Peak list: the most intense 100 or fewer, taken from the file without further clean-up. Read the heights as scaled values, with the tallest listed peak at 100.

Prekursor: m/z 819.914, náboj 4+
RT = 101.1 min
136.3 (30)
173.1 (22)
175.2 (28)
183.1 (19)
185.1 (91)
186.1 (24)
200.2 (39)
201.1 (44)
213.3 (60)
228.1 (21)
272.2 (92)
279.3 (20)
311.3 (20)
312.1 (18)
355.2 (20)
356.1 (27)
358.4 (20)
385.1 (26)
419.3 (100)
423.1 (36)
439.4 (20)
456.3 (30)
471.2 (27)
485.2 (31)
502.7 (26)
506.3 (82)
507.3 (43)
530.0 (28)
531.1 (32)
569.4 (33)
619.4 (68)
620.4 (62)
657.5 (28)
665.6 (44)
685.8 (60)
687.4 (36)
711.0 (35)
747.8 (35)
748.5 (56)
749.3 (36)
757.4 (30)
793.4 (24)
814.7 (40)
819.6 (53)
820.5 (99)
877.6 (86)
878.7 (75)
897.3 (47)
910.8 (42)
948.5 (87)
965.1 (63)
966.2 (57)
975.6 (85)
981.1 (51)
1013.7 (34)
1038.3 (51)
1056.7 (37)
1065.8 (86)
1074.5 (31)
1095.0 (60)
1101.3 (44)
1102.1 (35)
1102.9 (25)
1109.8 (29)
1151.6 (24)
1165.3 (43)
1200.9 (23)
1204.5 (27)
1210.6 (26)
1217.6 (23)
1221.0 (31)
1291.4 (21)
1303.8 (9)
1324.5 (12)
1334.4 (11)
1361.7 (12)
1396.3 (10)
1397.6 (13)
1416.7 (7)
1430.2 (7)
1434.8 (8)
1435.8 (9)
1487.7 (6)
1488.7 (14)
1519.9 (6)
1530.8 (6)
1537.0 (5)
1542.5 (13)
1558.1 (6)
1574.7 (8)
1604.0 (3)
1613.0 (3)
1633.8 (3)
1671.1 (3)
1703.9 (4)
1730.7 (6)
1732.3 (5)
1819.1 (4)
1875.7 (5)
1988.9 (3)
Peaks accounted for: 175.2 = y1 +R | 272.2 = y2 +P | 419.3 = y3 +F | 506.3 = y4 +S | 619.4 = y5 +L | 748.5 = y6 +E | 877.6 = y7 +E | 439.4 = y7 2+ | 948.5 = y8 +A | 1703.9 = y15 | 981.1 = y18 2+ +GLS | 1038.3 = y19 2+ +N | 1151.6 = y21 2+ +VQ | 1217.6 = y22 2+ +M | 213.3 = b2 +IV | 385.1 = b4 +GD | 569.4 = b6 +LA | 975.6 = b9 +QFM | 1074.5 = b10 +V | 1065.8 = b20 2+ | 1101.3 = b21 2+ +A | 1165.3 = b22 2+ +Q | 1200.9 = b23 2+ +A | 1430.2 = b27 2+ | 1530.8 = y14-NH3 | 185.1 = a2 | 1056.7 = b20-H2O 2+ or b10-H2O
Best candidate: IVGDLAQFMVQNGLSRAEAEAQAEELSFPR
Reliability: high, 99%
Modifications: none
Theoretical neutral mass: 3275.6245 Da
Bond coverage: 19 of 29
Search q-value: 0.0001
Precursor neutral mass: 3275.627 Da

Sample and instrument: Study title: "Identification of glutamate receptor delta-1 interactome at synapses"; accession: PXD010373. Species sampled: Mus musculus. Sample conditions: strain: Swiss; material: brain synaptic membrane fraction; time: postnatal day 15; extract: immunoprecipitation, on-bead tryptic digest. Digested with trypsin. Fragment spectra were generated by HCD and measured on Orbitrap Fusion Lumos. Fragments were measured at unit resolution, so match them within 0.5 m/z.